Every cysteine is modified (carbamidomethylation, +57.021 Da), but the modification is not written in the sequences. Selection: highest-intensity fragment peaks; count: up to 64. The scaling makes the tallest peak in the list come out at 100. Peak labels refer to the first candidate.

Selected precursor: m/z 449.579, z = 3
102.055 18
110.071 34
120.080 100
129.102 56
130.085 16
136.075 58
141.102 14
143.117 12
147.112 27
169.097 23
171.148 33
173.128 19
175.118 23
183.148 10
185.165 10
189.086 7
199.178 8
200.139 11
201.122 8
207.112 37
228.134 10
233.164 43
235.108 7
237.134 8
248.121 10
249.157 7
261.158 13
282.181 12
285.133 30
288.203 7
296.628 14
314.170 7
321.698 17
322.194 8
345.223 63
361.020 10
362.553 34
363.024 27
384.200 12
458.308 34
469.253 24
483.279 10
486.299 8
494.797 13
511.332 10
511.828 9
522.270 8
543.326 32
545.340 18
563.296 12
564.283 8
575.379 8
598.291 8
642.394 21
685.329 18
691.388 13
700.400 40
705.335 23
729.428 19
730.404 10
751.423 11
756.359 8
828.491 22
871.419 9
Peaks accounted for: 175.118: y1 +R | 288.203: y2 +I | 345.223: y3 +G | 458.308: y4 +I | 545.340: y5 +S | 642.394: y6 +P | 321.698: y6^2+ | 729.428: y7 +S | 828.491: y8 +V | 483.279: y9^2+ +H | 235.108: b2 +AY | 705.335: b6 | 207.112: a2 | 384.200: int. FHV | 110.071: Imm-H | 120.080: Imm-F | 136.075: Imm-Y
Best match: AYFHVSPSIGIR [confident, 99%]
Calculated mass: 1345.7143 Da
Matched intensity: 40%
Backbone bonds with an ion: 10 of 11
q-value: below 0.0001
Order taken from the database: A1-Y2

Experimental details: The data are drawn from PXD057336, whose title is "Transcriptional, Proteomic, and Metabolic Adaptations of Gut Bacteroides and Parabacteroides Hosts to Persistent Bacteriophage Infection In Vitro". Enzyme used for proteolysis: trypsin. Instrument: Orbitrap Exploris 480, HCD.